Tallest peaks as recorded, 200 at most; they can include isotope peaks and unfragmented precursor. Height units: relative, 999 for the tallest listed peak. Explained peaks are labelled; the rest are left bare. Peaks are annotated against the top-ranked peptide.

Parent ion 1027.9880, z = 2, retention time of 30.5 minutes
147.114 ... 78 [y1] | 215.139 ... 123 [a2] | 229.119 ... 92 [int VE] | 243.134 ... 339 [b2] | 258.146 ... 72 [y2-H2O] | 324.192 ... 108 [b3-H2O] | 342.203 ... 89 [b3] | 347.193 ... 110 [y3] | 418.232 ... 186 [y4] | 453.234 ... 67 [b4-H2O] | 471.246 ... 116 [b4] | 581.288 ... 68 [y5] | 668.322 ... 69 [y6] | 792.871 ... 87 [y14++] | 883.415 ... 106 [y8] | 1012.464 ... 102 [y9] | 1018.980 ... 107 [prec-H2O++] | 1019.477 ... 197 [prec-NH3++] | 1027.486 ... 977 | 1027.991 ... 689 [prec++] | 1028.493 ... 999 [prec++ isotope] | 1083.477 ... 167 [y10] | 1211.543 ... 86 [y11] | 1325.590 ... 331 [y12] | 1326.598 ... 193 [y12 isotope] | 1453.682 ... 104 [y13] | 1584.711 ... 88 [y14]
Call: ELVEMKNQAESQSYAAEK [very high]
Mods: none
Chemical formula: C86H139N23O33S
Monoisotopic mass: 2053.9626 Da
Mass error: -0.6 ppm
Explained intensity: 83%
Protein: Chaperone protein DnaK (dnaK, A0AAE6KSK2)
Protein positions: 524-541
Order not fixed by the main ion series: E1-L2, S11-Q12, A16-E17

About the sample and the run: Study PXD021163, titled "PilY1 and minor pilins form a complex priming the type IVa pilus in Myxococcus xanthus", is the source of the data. Species: Myxococcus xanthus DK 1622. Experimental condition: strain: DK1622 derivative. Digestion protease: trypsin. The mass spectrometer was Q Exactive.